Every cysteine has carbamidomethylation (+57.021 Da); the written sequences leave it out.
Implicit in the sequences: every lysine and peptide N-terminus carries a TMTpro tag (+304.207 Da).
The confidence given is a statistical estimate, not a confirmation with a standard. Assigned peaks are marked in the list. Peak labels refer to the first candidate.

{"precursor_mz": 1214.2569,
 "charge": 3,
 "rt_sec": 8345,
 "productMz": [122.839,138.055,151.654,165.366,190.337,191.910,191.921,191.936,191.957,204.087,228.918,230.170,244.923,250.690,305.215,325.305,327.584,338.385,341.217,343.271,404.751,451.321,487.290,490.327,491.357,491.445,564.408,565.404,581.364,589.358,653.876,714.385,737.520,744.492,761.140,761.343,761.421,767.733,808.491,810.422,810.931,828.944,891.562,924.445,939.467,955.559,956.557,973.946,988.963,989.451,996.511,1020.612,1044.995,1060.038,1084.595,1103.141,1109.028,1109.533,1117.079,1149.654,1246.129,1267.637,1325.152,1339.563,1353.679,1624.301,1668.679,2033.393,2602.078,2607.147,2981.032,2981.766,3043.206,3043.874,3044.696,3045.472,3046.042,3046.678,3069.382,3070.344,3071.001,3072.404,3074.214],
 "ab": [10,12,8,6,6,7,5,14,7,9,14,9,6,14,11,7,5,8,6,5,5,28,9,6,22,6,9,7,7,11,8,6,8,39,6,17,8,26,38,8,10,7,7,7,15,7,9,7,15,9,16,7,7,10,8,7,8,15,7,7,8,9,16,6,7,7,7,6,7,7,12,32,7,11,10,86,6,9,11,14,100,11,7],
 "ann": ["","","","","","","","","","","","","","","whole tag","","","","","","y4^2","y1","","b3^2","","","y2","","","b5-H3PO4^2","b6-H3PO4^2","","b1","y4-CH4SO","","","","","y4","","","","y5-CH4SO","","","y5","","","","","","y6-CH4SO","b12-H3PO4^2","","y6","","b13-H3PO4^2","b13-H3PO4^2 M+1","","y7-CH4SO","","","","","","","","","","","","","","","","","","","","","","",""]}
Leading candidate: KELS(+79.97)EES(+79.97)EDEELQLEEFPM(+15.99)LK, 0.90
PTMs: phosphorylation on S4, phosphorylation on S7 and oxidation on M19; Elemental formula: C134[13C]21H251N27[15N]6O59P2S; Explained intensity: 22%; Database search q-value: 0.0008; From protein: DnaJ homolog subfamily C member 2 (Dnajc2, P54103); Protein positions: 57-77; Species: Mus musculus; Neutral mass: 3639.749 Da; Residues whose order the peaks leave open: E2-L3, S4-E15, P18-M19

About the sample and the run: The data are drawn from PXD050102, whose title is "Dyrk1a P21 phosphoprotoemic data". Biological source: Mus musculus. The sample was digested using trypsin. Instrument = Orbitrap Fusion; fragmentation = HCD.